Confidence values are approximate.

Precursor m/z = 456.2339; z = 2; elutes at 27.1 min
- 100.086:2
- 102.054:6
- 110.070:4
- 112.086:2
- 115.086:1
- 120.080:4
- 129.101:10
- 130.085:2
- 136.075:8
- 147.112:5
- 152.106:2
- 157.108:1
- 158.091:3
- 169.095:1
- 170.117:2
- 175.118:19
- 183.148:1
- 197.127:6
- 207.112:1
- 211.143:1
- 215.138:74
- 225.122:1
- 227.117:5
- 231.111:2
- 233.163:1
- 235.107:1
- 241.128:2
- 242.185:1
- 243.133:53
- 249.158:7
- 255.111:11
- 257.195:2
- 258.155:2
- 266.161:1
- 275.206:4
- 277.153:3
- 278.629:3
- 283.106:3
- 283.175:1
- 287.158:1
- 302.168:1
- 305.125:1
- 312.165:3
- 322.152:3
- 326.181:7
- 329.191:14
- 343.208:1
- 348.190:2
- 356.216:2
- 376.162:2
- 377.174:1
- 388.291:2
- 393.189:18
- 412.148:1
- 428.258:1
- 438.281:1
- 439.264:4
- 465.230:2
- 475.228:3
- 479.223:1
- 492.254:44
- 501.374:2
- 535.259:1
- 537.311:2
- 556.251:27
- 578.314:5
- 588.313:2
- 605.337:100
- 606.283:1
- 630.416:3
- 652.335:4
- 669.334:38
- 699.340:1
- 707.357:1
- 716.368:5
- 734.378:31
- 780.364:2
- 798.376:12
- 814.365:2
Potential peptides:
* LELYAM[+15.9949]R	0.99
Mods: oxidation on M6; Molecular formula: C40H66N10O12S; Monoisotopic mass: 910.4582 Da; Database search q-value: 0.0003; Protein match: Uncharacterized protein (Fjoh_2303, A5FHI2); Location: 78-84; Protein's organism: Flavobacterium johnsoniae; Residues whose order the peaks leave open: none
Fragment ions: E immonium 102.054 | R-NH3 immonium 112.086 | Y immonium 136.075 | y1-H2O+ 157.108 | y1-NH3+ 158.091 | y1+ 175.118 | int. YA-CO 207.112 | a2+ 215.138 | b2-H2O+ 225.122 | int. YA 235.107 | b2+ 243.133 | int. LY-CO 249.158 | y2-CH4SO+ 258.155 | int. LY 277.153 | y4++ 278.629 | y2-NH3+ 305.125 | y2+ 322.152 | y3-CH4SO+ 329.191 | int. LYA 348.190 | b3+ 356.216 | y3-NH3+ 376.162 | y3+ 393.189 | y4-CH4SO+ 492.254 | y4+ 556.251 | y5-CH4SO+ 605.337 | y5+ 669.334 | y6-CH4SO+ 734.378 | y6-H2O+ 780.364 | y6+ 798.376

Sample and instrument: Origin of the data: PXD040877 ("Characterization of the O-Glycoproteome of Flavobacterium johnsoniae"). Source organism: Flavobacterium johnsoniae UW101. Conditions of this sample: strain: UW101; material: soluble fraction; extract: SDS-PAGE gel bands, trypsin digest. For digestion, trypsin was used. Acquisition was done on Orbitrap Fusion Lumos.